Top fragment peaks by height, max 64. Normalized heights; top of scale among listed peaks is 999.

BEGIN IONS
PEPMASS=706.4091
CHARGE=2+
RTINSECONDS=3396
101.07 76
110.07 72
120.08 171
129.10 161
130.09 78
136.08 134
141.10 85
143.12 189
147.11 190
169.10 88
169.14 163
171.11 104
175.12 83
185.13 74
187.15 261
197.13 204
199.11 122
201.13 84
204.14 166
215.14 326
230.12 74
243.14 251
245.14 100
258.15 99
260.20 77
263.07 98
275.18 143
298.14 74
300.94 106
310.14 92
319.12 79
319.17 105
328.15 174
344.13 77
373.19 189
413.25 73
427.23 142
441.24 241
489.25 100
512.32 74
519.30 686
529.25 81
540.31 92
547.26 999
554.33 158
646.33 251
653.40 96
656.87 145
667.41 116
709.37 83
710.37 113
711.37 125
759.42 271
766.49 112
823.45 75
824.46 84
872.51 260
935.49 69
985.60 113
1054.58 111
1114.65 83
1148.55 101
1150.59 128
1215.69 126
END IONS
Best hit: VPTELILVPMDGK
Confidence: secure, 99%
Other candidates: -
Mods: none; Formula: C64H110N14O19S; Calculated mass: 1410.7792 Da; Share of listed intensity explained: 48%; From protein: histidine kinase (CKN69_03190, A0A7Z8CZS7); Species: Carnobacterium divergens; Order taken from the database: T3-E4, P9-M10
Assigned peaks: [(129.10, "y1-18"), (130.09, "y1-17"), (147.11, "y1"), (169.14, "a2"), (197.13, "b2"), (204.14, "y2"), (310.14, "int PTE-18"), (319.17, "y3"), (328.15, "int PTE"), (344.13, "int PMD"), (427.23, "b4"), (441.24, "int PTEL"), (512.32, "a5"), (529.25, "y5-18"), (540.31, "b5"), (547.26, "y5"), (554.33, "int PTELI"), (646.33, "y6"), (653.40, "b6"), (656.87, "y12^2"), (667.41, "int PTELIL"), (759.42, "y7"), (766.49, "b7"), (872.51, "y8"), (985.60, "y9"), (1215.69, "y11")]

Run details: The sample: material: bacterial cells; medium: meat simulation medium; time: exponential growth phase. Proteins were subjected to digestion with trypsin. Setup: Q Exactive HF-X, HCD.